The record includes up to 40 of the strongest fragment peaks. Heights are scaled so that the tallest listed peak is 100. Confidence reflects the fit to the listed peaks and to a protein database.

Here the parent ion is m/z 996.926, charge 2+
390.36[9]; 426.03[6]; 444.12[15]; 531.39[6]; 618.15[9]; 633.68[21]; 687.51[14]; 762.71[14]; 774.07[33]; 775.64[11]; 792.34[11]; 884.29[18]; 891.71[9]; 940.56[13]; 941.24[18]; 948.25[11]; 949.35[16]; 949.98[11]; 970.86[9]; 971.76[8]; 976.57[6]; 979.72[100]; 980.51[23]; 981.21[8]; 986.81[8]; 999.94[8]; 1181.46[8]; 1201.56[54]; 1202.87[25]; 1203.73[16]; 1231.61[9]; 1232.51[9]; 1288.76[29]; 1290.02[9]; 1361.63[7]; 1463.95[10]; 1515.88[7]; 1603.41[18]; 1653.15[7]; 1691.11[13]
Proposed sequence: (ac)-ANSESSSSPVNEEENSQR
Confidence: very strong, 99%
Also possible: none found
Mods: acetylation on the N-terminus | Calculated monoisotopic mass: 1991.8304 Da | Bonds covered: 10 of 17 | Stretches of unproven order: N2-E4, P9-N11, E14-N15, S16-R18
Fragment ions: [(390.36, "y3"), (444.12, "b4"), (531.39, "b5"), (618.15, "b6"), (633.68, "y5"), (687.51, "b7-H2O"), (762.71, "y6"), (775.64, "y14²⁺ or b8-NH3"), (792.34, "b8"), (891.71, "y7"), (940.56, "y17²⁺"), (1201.56, "y10"), (1231.61, "b12"), (1288.76, "y11")]

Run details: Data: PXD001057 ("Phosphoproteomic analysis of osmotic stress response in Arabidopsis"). The sample was obtained from Arabidopsis thaliana. Recorded for this sample: strain: Columbia-0; genotype: wild type; time: 10 d growth, 5 min treatment; medium: modified Murashige and Skoog liquid medium with 1% sucrose; extract: soluble fraction, phosphopeptides enriched by TiO2; fraction: SCX fraction 4. The measurements were made on LTQ Orbitrap. The fragment scans are low resolution (about ±0.5 m/z).